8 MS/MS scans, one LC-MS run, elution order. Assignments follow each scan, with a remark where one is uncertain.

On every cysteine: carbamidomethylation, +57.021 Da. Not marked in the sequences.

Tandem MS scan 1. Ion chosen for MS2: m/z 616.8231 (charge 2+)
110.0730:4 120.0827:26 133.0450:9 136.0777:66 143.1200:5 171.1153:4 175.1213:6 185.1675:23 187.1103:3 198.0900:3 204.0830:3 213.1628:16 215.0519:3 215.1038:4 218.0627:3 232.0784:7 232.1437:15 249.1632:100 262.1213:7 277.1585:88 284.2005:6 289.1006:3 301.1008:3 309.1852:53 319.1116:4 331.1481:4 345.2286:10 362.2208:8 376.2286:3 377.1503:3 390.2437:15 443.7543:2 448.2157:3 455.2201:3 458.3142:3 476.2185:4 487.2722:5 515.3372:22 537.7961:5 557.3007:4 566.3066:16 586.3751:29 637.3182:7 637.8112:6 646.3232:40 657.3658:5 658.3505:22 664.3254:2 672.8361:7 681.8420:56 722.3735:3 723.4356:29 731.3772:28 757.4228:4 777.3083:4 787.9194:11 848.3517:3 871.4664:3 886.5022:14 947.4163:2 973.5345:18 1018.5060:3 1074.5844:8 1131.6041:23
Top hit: none found

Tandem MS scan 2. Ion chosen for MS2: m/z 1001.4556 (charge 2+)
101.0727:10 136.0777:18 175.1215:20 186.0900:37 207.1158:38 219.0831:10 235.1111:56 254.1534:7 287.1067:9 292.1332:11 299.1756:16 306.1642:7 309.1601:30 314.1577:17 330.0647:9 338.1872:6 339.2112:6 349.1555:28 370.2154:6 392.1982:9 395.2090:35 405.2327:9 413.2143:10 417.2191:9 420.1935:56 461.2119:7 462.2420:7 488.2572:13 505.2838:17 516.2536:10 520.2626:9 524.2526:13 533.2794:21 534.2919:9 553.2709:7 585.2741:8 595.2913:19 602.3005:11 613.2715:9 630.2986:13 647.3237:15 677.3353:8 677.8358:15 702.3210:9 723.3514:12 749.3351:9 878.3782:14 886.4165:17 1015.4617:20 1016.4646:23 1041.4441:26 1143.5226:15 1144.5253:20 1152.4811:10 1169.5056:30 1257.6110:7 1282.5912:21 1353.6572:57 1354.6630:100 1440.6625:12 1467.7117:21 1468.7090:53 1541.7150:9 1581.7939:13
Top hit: MSIETSAIQYENDDVMR, 90%
PTMs: none | Formula: C82H132N22O32S2 | Order not fixed by the main ion series: M1-S2, I3-E4, S6-A7, N12-D13
Fragment ions:
101.0727 10 immonium Q
136.0777 18 immonium Y
175.1215 20 y1
186.0900 37 ?
207.1158 38 ?
219.0831 10 b2
235.1111 56 ?
254.1534 7 ?
287.1067 9 ?
292.1332 11 ?
299.1756 16 ?
306.1642 7 y2
309.1601 30 ?
314.1577 17 b3-H2O
330.0647 9 ?
338.1872 6 ?
339.2112 6 ?
349.1555 28 ?
370.2154 6 ?
392.1982 9 ?
395.2090 35 ?
405.2327 9 y3
413.2143 10 ?
417.2191 9 ?
420.1935 56 ?
461.2119 7 b4
462.2420 7 ?
488.2572 13 ?
505.2838 17 ?
516.2536 10 ?
520.2626 9 y4
524.2526 13 ?
533.2794 21 ?
534.2919 9 ?
553.2709 7 ?
585.2741 8 ?
595.2913 19 ?
602.3005 11 ?
613.2715 9 ?
630.2986 13 ?
647.3237 15 ?
677.3353 8 ?
677.8358 15 ?
702.3210 9 b7-H2O
723.3514 12 ?
749.3351 9 y6
878.3782 14 y7
886.4165 17 ?
1015.4617 20 ?
1016.4646 23 ?
1041.4441 26 y8
1143.5226 15 ?
1144.5253 20 ?
1152.4811 10 y9-NH3
1169.5056 30 y9
1257.6110 7 ?
1282.5912 21 y10
1353.6572 57 ?
1354.6630 100 ?
1440.6625 12 y12
1467.7117 21 ?
1468.7090 53 ?
1541.7150 9 y13
1581.7939 13 ?

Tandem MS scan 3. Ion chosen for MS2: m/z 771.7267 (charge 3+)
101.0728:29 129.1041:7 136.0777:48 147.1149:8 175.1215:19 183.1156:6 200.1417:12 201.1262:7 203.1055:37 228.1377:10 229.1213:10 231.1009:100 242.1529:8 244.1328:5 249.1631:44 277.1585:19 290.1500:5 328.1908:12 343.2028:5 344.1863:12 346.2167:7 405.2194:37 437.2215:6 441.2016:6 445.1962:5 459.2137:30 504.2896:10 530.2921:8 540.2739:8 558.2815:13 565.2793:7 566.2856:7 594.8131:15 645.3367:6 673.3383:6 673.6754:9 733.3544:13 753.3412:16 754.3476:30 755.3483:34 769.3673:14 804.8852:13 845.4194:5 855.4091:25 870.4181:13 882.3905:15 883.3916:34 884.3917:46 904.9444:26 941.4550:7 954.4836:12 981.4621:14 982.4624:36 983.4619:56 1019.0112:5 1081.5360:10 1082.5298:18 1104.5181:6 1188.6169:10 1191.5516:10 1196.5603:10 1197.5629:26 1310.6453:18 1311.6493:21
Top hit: YLQVVTAAFQSYAHGTNDAQK via the M+1 peak, 99%
PTMs: none | Formula: C103H154N28O33 | Protein: Inorganic phosphate transporter (pitB, A0A1D2KYN1) | Order not fixed by the main ion series: Y1-L2, A8-Q10, G15-D18, A19-Q20
Fragment ions:
101.0728 29 immonium Q
129.1041 7 y1-H2O
136.0777 48 immonium Y
147.1149 8 y1
175.1215 19 ?
183.1156 6 ?
200.1417 12 ?
201.1262 7 ?
203.1055 37 ?
228.1377 10 ?
229.1213 10 ?
231.1009 100 ?
242.1529 8 ?
244.1328 5 internal TAA
249.1631 44 a2
277.1585 19 b2
290.1500 5 ?
328.1908 12 ?
343.2028 5 internal VTAA
344.1863 12 ?
346.2167 7 y3
405.2194 37 b3
437.2215 6 ?
441.2016 6 ?
445.1962 5 ?
459.2137 30 ?
504.2896 10 b4
530.2921 8 ?
540.2739 8 ?
558.2815 13 ?
565.2793 7 ?
566.2856 7 ?
594.8131 15 ?
645.3367 6 ?
673.3383 6 ?
673.6754 9 ?
733.3544 13 y7
753.3412 16 ?
754.3476 30 ?
755.3483 34 ?
769.3673 14 y14++
804.8852 13 y15++
845.4194 5 ?
855.4091 25 y16++
870.4181 13 y8
882.3905 15 ?
883.3916 34 ?
884.3917 46 ?
904.9444 26 y17++
941.4550 7 y9
954.4836 12 y18++
981.4621 14 ?
982.4624 36 ?
983.4619 56 ?
1019.0112 5 ?
1081.5360 10 ?
1082.5298 18 ?
1104.5181 6 y10
1188.6169 10 ?
1191.5516 10 y11
1196.5603 10 ?
1197.5629 26 ?
1310.6453 18 ?
1311.6493 21 ?

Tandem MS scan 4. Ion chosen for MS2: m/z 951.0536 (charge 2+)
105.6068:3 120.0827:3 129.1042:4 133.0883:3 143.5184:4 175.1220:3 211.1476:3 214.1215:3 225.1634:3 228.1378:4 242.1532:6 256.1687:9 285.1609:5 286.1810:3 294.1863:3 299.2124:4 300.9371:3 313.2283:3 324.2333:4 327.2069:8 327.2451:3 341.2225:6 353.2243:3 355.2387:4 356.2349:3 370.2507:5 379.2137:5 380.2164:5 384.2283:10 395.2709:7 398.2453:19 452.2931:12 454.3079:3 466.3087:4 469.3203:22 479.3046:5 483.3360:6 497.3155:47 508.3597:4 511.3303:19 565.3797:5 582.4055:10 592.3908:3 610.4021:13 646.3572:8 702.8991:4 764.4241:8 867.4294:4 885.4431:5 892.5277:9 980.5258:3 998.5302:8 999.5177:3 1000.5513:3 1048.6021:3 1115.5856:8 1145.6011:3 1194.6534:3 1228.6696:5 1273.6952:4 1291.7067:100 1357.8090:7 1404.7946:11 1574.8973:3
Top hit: GVVAGLIPSTNPTSTVIFK, 90%
PTMs: none | Formula: C87H145N21O26 | Protein: Acetaldehyde dehydrogenase (BTBSAS_20015, A0A1D2LUF8) | Order not fixed by the main ion series: G1-V3, S9-N11, P12-I17, F18-K19
Fragment ions:
105.6068 3 ?
120.0827 3 immonium F
129.1042 4 a2
133.0883 3 ?
143.5184 4 ?
175.1220 3 ?
211.1476 3 internal IP
214.1215 3 ?
225.1634 3 ?
228.1378 4 internal VAG
242.1532 6 internal AGL
256.1687 9 b3
285.1609 5 ?
286.1810 3 ?
294.1863 3 y2
299.2124 4 a4
300.9371 3 ?
313.2283 3 ?
324.2333 4 internal LIP
327.2069 8 b4
327.2451 3 ?
341.2225 6 internal VAGL
353.2243 3 ?
355.2387 4 internal AGLI
356.2349 3 a5
370.2507 5 ?
379.2137 5 ?
380.2164 5 ?
384.2283 10 b5
395.2709 7 ?
398.2453 19 ?
452.2931 12 ?
454.3079 3 ?
466.3087 4 ?
469.3203 22 a6
479.3046 5 b6-H2O
483.3360 6 ?
497.3155 47 b6
508.3597 4 ?
511.3303 19 ?
565.3797 5 ?
582.4055 10 a7
592.3908 3 b7-H2O
610.4021 13 b7
646.3572 8 y12++
702.8991 4 y13++
764.4241 8 ?
867.4294 4 ?
885.4431 5 ?
892.5277 9 y8
980.5258 3 ?
998.5302 8 ?
999.5177 3 ?
1000.5513 3 ?
1048.6021 3 ?
1115.5856 8 ?
1145.6011 3 ?
1194.6534 3 y11
1228.6696 5 ?
1273.6952 4 y12-H2O
1291.7067 100 y12
1357.8090 7 ?
1404.7946 11 y13
1574.8973 3 y15

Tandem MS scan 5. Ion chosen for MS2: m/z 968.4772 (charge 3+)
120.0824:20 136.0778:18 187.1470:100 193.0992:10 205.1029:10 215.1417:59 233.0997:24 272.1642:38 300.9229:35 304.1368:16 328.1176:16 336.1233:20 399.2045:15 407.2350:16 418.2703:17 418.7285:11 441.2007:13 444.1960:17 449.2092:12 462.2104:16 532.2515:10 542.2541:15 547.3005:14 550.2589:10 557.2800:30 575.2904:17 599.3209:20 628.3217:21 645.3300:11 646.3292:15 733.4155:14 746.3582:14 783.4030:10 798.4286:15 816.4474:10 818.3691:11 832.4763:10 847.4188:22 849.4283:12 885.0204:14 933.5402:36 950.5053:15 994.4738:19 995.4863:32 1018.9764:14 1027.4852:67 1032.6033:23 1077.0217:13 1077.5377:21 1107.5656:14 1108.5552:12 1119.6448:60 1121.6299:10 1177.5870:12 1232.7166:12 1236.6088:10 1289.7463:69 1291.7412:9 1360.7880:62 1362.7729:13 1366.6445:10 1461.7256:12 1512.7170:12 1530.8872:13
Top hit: TLGYDLSVPDDLTFEELFTSM(ox)LHDK via the M+1 peak, 90%
PTMs: oxidation on M21 | Formula: C130H196N28O45S | Protein: 3-dehydroquinate synthase (aroB, A0A1D2LLQ3) | Order not fixed by the main ion series: T1-L2, Y4-D5, L6-S7, P9-T13, F14-E15, S20-L22, H23-K25
Fragment ions:
120.0824 20 immonium F
136.0778 18 immonium Y
187.1470 100 a2
193.0992 10 ?
205.1029 10 ?
215.1417 59 b2
233.0997 24 ?
272.1642 38 b3
300.9229 35 ?
304.1368 16 ?
328.1176 16 internal PDD
336.1233 20 internal GYD
399.2045 15 y3
407.2350 16 ?
418.2703 17 ?
418.7285 11 ?
441.2007 13 internal PDDL
444.1960 17 ?
449.2092 12 internal LGYD
462.2104 16 ?
532.2515 10 b5-H2O
542.2541 15 internal PDDLT
547.3005 14 ?
550.2589 10 b5
557.2800 30 ?
575.2904 17 ?
599.3209 20 ?
628.3217 21 ?
645.3300 11 b6-H2O
646.3292 15 b6-H2O 13C
733.4155 14 ?
746.3582 14 y6
783.4030 10 ?
798.4286 15 ?
816.4474 10 ?
818.3691 11 ?
832.4763 10 ?
847.4188 22 y7
849.4283 12 ?
885.0204 14 ?
933.5402 36 ?
950.5053 15 ?
994.4738 19 y8
995.4863 32 y17-CH4SO++
1018.9764 14 y17-NH3++
1027.4852 67 y17++
1032.6033 23 ?
1077.0217 13 y18++
1077.5377 21 ?
1107.5656 14 y9
1108.5552 12 ?
1119.6448 60 ?
1121.6299 10 ?
1177.5870 12 ?
1232.7166 12 ?
1236.6088 10 y10
1289.7463 69 ?
1291.7412 9 ?
1360.7880 62 ?
1362.7729 13 ?
1366.6445 10 ?
1461.7256 12 ?
1512.7170 12 y12
1530.8872 13 ?

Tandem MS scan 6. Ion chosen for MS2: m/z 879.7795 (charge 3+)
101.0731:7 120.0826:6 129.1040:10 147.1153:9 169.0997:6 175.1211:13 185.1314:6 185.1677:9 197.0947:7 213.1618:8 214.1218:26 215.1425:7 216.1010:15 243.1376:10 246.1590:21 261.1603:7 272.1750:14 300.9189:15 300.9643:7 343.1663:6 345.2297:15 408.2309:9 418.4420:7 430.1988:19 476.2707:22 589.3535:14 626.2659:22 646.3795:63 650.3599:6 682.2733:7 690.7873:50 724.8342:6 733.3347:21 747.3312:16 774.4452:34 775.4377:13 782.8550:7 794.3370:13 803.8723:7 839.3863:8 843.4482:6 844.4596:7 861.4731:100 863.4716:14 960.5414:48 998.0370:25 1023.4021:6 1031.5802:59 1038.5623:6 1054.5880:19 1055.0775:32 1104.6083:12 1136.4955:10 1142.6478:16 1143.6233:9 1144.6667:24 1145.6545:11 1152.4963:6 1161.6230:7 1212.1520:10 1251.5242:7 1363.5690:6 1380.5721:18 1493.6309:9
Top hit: IENQEGVDNIDEILAVSQGLMVAR with an aluminium ion in place of three protons (+23.958 Da) (unlocalised), 90%
Protein: Pyruvate kinase (pyk, A0A1D2LXA8)
Fragment ions:
101.0731 7 immonium Q
120.0826 6 ?
129.1040 10 ?
147.1153 9 ?
169.0997 6 ?
175.1211 13 y1
185.1314 6 internal LA
185.1677 9 ?
197.0947 7 ?
213.1618 8 ?
214.1218 26 ?
215.1425 7 a2
216.1010 15 internal SQ
243.1376 10 b2
246.1590 21 y2
261.1603 7 ?
272.1750 14 ?
300.9189 15 ?
300.9643 7 ?
343.1663 6 internal DNI
345.2297 15 y3
408.2309 9 ?
418.4420 7 ?
430.1988 19 ?
476.2707 22 y4
589.3535 14 y5
626.2659 22 ?
646.3795 63 y6
650.3599 6 ?
682.2733 7 ?
690.7873 50 ?
724.8342 6 ?
733.3347 21 ?
747.3312 16 ?
774.4452 34 y7
775.4377 13 ?
782.8550 7 ?
794.3370 13 b7
803.8723 7 ?
839.3863 8 ?
843.4482 6 ?
844.4596 7 ?
861.4731 100 y8
863.4716 14 ?
960.5414 48 y9
998.0370 25 ?
1023.4021 6 b9
1031.5802 59 y10
1038.5623 6 ?
1054.5880 19 ?
1055.0775 32 ?
1104.6083 12 ?
1136.4955 10 b10
1142.6478 16 ?
1143.6233 9 ?
1144.6667 24 y11
1145.6545 11 ?
1152.4963 6 ?
1161.6230 7 ?
1212.1520 10 ?
1251.5242 7 b11
1363.5690 6 ?
1380.5721 18 b12
1493.6309 9 ?

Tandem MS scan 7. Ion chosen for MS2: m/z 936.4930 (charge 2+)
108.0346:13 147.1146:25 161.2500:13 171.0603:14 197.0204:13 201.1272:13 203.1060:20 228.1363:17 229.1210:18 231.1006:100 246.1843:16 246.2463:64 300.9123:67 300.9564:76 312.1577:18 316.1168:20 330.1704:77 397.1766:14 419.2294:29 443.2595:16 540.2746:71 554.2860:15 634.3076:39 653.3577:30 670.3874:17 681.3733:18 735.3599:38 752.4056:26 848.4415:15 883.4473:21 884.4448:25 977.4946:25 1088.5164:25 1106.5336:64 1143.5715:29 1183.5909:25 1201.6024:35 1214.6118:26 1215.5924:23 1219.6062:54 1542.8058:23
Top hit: TEVLN(-nh3)ILEELTGSDEVK, 75%
Fragment ions:
108.0346 13 ?
147.1146 25 y1
161.2500 13 ?
171.0603 14 ?
197.0204 13 ?
201.1272 13 internal EV-CO
203.1060 20 a2
228.1363 17 ?
229.1210 18 internal EV
231.1006 100 b2
246.1843 16 y2
246.2463 64 ?
300.9123 67 ?
300.9564 76 ?
312.1577 18 b3-H2O
316.1168 20 ?
330.1704 77 b3
397.1766 14 ?
419.2294 29 ?
443.2595 16 b4
540.2746 71 b5
554.2860 15 ?
634.3076 39 y6
653.3577 30 b6
670.3874 17 ?
681.3733 18 ?
735.3599 38 y7
752.4056 26 ?
848.4415 15 y8
883.4473 21 ?
884.4448 25 ?
977.4946 25 y9
1088.5164 25 y10-H2O
1106.5336 64 y10
1143.5715 29 ?
1183.5909 25 ?
1201.6024 35 y11-H2O
1214.6118 26 ?
1215.5924 23 ?
1219.6062 54 y11
1542.8058 23 y14

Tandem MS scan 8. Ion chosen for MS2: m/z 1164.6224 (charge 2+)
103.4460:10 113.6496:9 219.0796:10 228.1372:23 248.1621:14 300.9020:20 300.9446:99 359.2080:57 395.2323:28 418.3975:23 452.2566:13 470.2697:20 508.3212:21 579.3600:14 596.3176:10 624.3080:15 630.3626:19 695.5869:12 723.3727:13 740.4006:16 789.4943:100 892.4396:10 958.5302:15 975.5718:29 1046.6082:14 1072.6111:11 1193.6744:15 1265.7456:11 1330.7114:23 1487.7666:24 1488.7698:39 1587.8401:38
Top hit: TLTTAM(ox)ADQNAFAWPIALFTK via the M+1 peak, 85%
PTMs: oxidation on M6 | Formula: C107H163N25O31S | Order not fixed by the main ion series: T1-A11, P15-I16, T20-K21
Fragment ions:
103.4460 10 ?
113.6496 9 ?
219.0796 10 ?
228.1372 23 ?
248.1621 14 y2
300.9020 20 ?
300.9446 99 ?
359.2080 57 ?
395.2323 28 y3
418.3975 23 ?
452.2566 13 ?
470.2697 20 b5-H2O
508.3212 21 y4
579.3600 14 y5
596.3176 10 ?
624.3080 15 ?
630.3626 19 ?
695.5869 12 ?
723.3727 13 ?
740.4006 16 ?
789.4943 100 y7
892.4396 10 ?
958.5302 15 ?
975.5718 29 y8
1046.6082 14 y9
1072.6111 11 ?
1193.6744 15 y10
1265.7456 11 ?
1330.7114 23 ?
1487.7666 24 ?
1488.7698 39 ?
1587.8401 38 ?

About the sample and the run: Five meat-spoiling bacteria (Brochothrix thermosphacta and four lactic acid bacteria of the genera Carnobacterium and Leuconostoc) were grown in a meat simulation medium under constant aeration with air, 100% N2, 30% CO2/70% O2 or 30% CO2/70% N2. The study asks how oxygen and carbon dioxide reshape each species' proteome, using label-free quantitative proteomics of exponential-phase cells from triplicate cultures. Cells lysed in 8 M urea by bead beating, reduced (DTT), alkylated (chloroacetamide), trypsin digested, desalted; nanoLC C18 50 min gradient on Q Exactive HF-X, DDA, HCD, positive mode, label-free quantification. Conditions of this sample: material: bacterial cells; medium: meat simulation medium; time: exponential growth phase. Protease for the digest: trypsin. The mass spectrometer used was Q Exactive HF-X, with HCD as the fragmentation method.